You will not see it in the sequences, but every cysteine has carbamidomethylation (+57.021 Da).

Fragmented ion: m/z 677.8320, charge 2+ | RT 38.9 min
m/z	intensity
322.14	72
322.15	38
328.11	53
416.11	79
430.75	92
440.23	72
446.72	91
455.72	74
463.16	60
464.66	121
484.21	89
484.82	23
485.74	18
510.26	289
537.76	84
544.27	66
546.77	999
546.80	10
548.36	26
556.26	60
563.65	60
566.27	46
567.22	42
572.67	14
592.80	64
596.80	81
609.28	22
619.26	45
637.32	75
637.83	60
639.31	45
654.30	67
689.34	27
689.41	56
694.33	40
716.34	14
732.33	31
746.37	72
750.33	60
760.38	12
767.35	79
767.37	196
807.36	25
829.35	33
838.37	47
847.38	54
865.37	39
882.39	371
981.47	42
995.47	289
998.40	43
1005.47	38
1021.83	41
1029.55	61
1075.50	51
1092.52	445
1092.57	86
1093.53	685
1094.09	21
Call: YVPLDQEAYTR (0.99)
Modified residues: none | Chemical formula: C61H91N15O20 | Intensity explained: 49% | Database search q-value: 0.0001 | From protein: Arachidonate--CoA ligase (SLC27A4, Q0VCQ2) | Location: 625-635 | Organism: Bos taurus | Observed mass: 1353.649 Da
Assignments: 510.26 = y4; 537.76 = y9-H2O(2+); 546.77 = y9(2+); 639.31 = y5; 654.30 = int. PLDQEA; 750.33 = y6-NH3; 767.37 = y6; 865.37 = y7-NH3; 882.39 = y7; 995.47 = y8; 1075.50 = y9-NH3; 1092.52 = y9

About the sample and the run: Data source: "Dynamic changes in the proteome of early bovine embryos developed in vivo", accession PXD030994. Sample source (organism): Bos taurus. The sample: strain: Holstein (donor dams); material: pooled embryos; setting: developed in vivo; time: blastocyst. For digestion, trypsin was used. MS used: timsTOF Pro.